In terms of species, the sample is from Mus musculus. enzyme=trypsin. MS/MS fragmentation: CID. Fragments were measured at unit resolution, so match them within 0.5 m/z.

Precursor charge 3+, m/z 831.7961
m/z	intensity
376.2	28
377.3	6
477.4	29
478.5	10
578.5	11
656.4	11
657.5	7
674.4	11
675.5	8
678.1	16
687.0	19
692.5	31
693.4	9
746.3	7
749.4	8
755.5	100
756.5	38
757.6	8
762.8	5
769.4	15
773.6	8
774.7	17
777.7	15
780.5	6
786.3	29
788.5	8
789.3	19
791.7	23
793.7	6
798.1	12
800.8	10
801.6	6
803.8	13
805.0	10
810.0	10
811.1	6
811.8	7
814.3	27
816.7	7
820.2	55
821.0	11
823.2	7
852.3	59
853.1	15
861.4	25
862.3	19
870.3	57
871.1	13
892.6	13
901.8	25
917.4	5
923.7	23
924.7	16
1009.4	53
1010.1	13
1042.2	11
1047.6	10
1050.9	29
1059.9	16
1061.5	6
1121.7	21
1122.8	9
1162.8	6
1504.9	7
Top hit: [TMT6plex]-NSGPAVPAPTPEGVQAVNTTK[TMT6plex]
Est. probability: 99%
PTMs: a TMT 6/10/11-plex tag on the N-terminus and a TMT 6/10/11-plex tag on K21
Formula: C103[13C]8H183N27[15N]2O35
Calculated mass: 2492.3640 Da
Source protein: Treacle protein domain-containing protein (Tcof1, Q3TAB2)
Protein's organism: Mus musculus
Precursor neutral mass: 2492.366 Da
Order not shown by the fragments: N1-A5, P7-A8, P9-T10, P11-Q15
Annotated peaks: b6 (755.5) | b16^2 (852.3) | y15^2 (870.3) | b19^2 (1009.4) | b6+i (756.5) | y4 (692.5) | b20-H2O^2 (1050.9) | y2 (477.4) | y13^2 (786.3) | y1 (376.2) | b17^2 (901.8) | b8 (923.7) | y5 (791.7) | b10 (1121.7) | y11^2 (687.0) | y11-H2O^2 (678.1) | b20^2 (1059.9) | b8+i (924.7) | b17-H2O^2 (892.6) | b5 (656.4) | y3 (578.5) | b12^2 or y4-H2O (674.4) | y2+i (478.5) | b10+i (1122.8) | y4+i (693.4) | b15^2 (816.7) | y1+i (377.3)